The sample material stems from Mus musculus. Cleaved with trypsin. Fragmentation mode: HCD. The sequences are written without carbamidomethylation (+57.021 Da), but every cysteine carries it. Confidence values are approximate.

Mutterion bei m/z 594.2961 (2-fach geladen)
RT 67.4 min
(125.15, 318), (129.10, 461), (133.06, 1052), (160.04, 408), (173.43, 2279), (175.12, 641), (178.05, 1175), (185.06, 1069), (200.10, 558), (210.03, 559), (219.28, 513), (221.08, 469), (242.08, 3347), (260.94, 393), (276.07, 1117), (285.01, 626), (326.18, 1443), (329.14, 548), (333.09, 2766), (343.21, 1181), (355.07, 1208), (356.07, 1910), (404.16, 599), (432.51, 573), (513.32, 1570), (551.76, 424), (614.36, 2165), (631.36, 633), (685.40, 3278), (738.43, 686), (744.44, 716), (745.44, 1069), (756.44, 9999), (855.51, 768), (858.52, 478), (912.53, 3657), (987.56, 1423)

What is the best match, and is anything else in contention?
DCGVAATGLPAR (confidence 99%)

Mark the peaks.
y8 (756.44), y10 (912.53), y7 (685.40), b3 (333.09), y6 (614.36), y5 (513.32), y3-NH3 (326.18), y3 (343.21), b2 (276.07), y9 (855.51), y8-H2O (738.43), y1 (175.12)